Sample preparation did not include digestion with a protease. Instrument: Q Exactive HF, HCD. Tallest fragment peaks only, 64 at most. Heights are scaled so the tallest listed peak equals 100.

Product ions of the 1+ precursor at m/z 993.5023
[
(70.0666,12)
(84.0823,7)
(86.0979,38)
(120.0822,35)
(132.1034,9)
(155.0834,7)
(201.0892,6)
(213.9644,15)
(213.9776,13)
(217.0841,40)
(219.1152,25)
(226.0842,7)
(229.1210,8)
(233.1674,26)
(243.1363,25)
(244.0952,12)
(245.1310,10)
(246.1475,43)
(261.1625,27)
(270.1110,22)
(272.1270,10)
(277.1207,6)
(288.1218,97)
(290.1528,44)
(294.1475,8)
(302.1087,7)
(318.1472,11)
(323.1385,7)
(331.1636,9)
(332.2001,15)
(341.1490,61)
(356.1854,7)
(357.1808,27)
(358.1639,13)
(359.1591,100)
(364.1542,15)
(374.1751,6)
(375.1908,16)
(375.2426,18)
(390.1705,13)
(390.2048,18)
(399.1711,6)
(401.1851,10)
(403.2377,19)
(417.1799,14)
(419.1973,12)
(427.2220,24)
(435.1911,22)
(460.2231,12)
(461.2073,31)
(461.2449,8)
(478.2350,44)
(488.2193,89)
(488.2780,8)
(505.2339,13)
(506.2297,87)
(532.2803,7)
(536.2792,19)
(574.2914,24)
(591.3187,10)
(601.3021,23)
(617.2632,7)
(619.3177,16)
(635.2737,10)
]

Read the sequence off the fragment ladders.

The precursor, m/z 993.5023 with charge state 1+, has neutral mass 992.495 Da.

y series | from C-terminus | start H2O + H+ (19.018):
y1 132.1034: +113.0856 = L/I
y2 246.1475: +114.0441 = N
y3 375.1908: +129.0433 = E
y4 488.2780: +113.0872 = L/I
Interval from the last y ion to the full peptide (MH+): 505.22 = unidentified residues

b series, N-terminal residue first, counted from a proton (1.007):
b2 217.0841: +216.0768 = a gap consistent with C + L/I, or D + T, or E + S
b3 288.1218: +71.0377 = A
b4 359.1591: +71.0373 = A
b5 506.2297: +147.0706 = F
b6 619.3177: +113.0880 = L/I
Delta (MH+ - H2O - last b): 356.17 = unidentified residues

These singly charged ions give only part of the sequence: <gap 216.0768>AAFLENL. Read L as L or I.

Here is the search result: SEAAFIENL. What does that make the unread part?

SE accounts for the 216.0768 gap (calc. 216.075).
Its calculated mass is 992.481 Da, and the precursor gives 992.495.

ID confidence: probable, 90%
Annotated peaks:
ion	m/z
Imm-L/I	86.0979
Imm-F	120.0822
y1	132.1034
internal EA	201.0892
b2	217.0841
internal AF	219.1152
internal EN-H2O	226.0842
internal FI-CO	233.1674
internal IE	243.1363
internal EN	244.0952
y2	246.1475
internal FI	261.1625
internal EAA	272.1270
b3	288.1218
internal AAF	290.1528
a4	331.1636
internal AFI	332.2001
b4-H2O	341.1490
y3-H2O	357.1808
b4	359.1591
y3	375.1908
internal FIE	390.2048
internal AAFI	403.2377
internal EAAF	419.1973
internal AFIE	461.2449
a5	478.2350
b5-H2O	488.2193
y4	488.2780
b5	506.2297
a6	591.3187
b6-H2O	601.3021
b6	619.3177